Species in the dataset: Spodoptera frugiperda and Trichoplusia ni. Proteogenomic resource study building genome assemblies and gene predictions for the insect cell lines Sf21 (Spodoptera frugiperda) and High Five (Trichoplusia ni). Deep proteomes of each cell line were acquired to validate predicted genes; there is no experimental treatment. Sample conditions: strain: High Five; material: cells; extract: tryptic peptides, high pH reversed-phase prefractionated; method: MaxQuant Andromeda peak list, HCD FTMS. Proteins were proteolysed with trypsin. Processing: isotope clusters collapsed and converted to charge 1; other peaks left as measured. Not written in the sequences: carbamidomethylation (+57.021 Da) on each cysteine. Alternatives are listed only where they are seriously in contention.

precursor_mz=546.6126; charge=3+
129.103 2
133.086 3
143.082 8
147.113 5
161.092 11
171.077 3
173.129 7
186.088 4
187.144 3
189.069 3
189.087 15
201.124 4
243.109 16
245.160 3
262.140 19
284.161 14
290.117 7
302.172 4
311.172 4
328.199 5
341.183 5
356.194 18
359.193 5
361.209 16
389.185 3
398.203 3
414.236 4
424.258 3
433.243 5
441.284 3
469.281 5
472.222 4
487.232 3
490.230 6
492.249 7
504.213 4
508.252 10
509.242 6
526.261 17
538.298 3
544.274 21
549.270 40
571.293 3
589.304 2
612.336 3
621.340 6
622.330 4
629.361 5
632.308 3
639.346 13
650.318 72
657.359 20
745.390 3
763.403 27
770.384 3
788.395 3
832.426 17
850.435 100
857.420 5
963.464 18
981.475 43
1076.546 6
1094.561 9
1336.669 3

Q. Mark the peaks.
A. 147.11 = y1 +K; 262.14 = y2 +D; 361.21 = y3 +V; 492.25 = y4 +M; 549.27 = y5 +G; 650.32 = y6 +T; 763.40 = y7 +L; 850.44 = y8 +S; 981.48 = y9 +M; 1094.56 = y10 +I; 1336.67 = y13 +GGQ; 189.09 = b2 +ST; 302.17 = b3 +I; 359.19 = b4 +G; 544.27 = b6 +GQ; 657.36 = b7 +I; 788.40 = b8 +M; 129.10 = y1-H2O; 632.31 = y6-H2O; 745.39 = y7-H2O; 832.43 = y8-H2O; 963.46 = y9-H2O; 1076.55 = y10-H2O; 171.08 = b2-H2O; 284.16 = b3-H2O; 341.18 = b4-H2O; 398.20 = b5-H2O; 526.26 = b6-H2O; 639.35 = b7-H2O; 770.38 = b8-H2O; 857.42 = b9-H2O; 161.09 = a2; 629.36 = a7; 173.13 = internal SL-CO; 186.09 = internal GQ; 189.07 = internal GM; 201.12 = internal SL; 243.11 = internal GGQ; 290.12 = internal TGM; 356.19 = internal IGGQ; 389.19 = internal TGMV

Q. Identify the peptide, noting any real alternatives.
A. STIGGQIMSLTGMVDK (very strong, 99%)

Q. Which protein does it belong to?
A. Eukaryotic peptide chain release factor GTP-binding subunit ERF3A isoform X1 (LOC118264000, A0A2H1VE87, Spodoptera frugiperda), residues 229 to 244; it is shared, with other genes numbering 1.